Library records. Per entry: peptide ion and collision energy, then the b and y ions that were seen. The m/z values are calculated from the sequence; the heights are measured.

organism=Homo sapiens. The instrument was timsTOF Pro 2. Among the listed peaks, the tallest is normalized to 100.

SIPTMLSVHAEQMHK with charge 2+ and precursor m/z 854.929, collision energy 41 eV
• ion 415.21: 39 y3+
• ion 530.26: 35 b5+
• ion 543.27: 17 y4+
• ion 643.35: 32 b6+
• ion 672.31: 32 y5+
• ion 730.38: 51 b7+
• ion 743.35: 100 y6+
• ion 880.41: 35 y7+
• ion 979.48: 33 y8+
• ion 1066.51: 64 y9+
• ion 1179.59: 75 y10+

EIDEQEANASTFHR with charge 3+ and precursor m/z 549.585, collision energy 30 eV
• ion 230.13: 37 y3++
• ion 243.13: 14 b2+
• ion 280.65: 30 y4++
• ion 312.18: 7 y2+
• ion 324.17: 33 y5++
• ion 358.16: 28 b3+
• ion 359.69: 31 y6++
• ion 416.71: 33 y7++
• ion 452.23: 46 y8++
• ion 459.25: 84 y3+
• ion 487.20: 9 b4+
• ion 516.75: 27 y9++
• ion 560.29: 58 y4+
• ion 580.78: 31 y10++
• ion 615.26: 7 b5+
• ion 645.30: 33 y11++
• ion 647.33: 100 y5+
• ion 702.81: 53 y12++
• ion 718.36: 58 y6+
• ion 744.30: 29 b6+
• ion 832.41: 68 y7+
• ion 903.44: 7 y8+
• ion 929.38: 7 b8+
• ion 1032.49: 22 y9+

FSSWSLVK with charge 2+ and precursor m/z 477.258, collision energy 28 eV
• ion 235.11: 55 b2+
• ion 246.18: 45 y2+
• ion 322.14: 72 b3+
• ion 359.27: 12 y3+
• ion 446.30: 100 y4+
• ion 508.22: 28 b4+
• ion 632.38: 49 y5+
• ion 719.41: 86 y6+
• ion 806.44: 81 y7+
• ion 807.40: 13 b7+

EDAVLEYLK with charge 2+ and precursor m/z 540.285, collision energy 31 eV
• ion 245.08: 13 b2+
• ion 260.20: 24 y2+
• ion 316.11: 20 b3+
• ion 415.18: 16 b4+
• ion 423.26: 21 y3+
• ion 528.27: 7 b5+
• ion 552.30: 18 y4+
• ion 665.39: 100 y5+
• ion 764.46: 7 y6+
• ion 835.49: 22 y7+
• ion 950.52: 7 y8+

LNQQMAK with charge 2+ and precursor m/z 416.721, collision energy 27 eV
• ion 349.19: 37 y3+
• ion 356.19: 8 b3+
• ion 477.25: 83 y4+
• ion 484.25: 38 b4+
• ion 605.31: 44 y5+
• ion 615.29: 56 b5+
• ion 686.33: 14 b6+
• ion 719.35: 100 y6+